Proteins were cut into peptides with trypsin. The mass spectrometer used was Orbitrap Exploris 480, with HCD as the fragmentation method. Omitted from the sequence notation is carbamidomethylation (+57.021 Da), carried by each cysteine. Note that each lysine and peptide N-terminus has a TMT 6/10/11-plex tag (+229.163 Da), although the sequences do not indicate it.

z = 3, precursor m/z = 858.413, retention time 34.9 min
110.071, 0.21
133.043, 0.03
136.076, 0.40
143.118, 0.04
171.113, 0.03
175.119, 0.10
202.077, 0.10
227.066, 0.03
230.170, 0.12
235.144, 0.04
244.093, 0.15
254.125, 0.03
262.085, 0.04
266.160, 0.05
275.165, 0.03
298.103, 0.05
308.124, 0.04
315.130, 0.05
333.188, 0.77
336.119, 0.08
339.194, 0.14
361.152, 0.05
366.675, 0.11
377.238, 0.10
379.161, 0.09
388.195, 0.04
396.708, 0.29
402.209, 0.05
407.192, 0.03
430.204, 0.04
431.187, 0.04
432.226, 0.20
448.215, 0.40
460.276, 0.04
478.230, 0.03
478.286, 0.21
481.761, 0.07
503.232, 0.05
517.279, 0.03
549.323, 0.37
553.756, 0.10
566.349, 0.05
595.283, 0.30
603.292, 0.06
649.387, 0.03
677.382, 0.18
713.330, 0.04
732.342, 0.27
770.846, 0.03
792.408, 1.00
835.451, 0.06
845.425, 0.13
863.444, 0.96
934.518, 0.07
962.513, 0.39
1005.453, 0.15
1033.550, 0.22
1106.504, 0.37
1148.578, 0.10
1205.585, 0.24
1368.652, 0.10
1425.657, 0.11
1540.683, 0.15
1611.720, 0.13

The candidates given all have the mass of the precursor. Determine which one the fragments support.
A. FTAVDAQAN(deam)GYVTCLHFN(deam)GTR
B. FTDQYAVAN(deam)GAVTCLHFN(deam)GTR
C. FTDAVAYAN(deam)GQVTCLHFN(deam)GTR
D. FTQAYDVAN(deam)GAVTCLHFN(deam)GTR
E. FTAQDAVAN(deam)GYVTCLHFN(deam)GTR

E - FTAQDAVAN(deam)GYVTCLHFN(deam)GTR.

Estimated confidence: 99%
Fragment matches: 175.119 is y1 +R; 333.188 is y3 +GT; 448.215 is y4 +N(deam); 595.283 is y5 +F; 732.342 is y6 +H; 366.675 is y6^2; 845.425 is y7 +L; 1005.453 is y8 +C; 503.232 is y8^2; 1106.504 is y9 +T; 553.756 is y9^2; 603.292 is y10^2 +V; 1425.657 is y12 +GY; 713.330 is y12^2; 1540.683 is y13 +N(deam); 770.846 is y13^2; 1611.720 is y14 +A; 377.238 is b1 +F; 478.286 is b2 +T; 549.323 is b3 +A; 677.382 is b4 +Q; 792.408 is b5 +D; 863.444 is b6 +A; 962.513 is b7 +V; 1033.550 is b8 +A; 1148.578 is b9 +N(deam); 1368.652 is b11 +GY; 430.204 is y4-H2O; 431.187 is y4-NH3; 460.276 is b2-H2O; 649.387 is a4; 835.451 is a6; 934.518 is a7; 143.118 is internal-AV-CO; 171.113 is internal-AV; 244.093 is internal-QD; 262.085 is internal-TC; 315.130 is internal-AQD; 336.119 is internal-N(deam)GY; 361.152 is internal-VTC; 110.071 is imm H; 133.043 is imm C(cam); 136.076 is imm Y; 230.170 is cleaved tag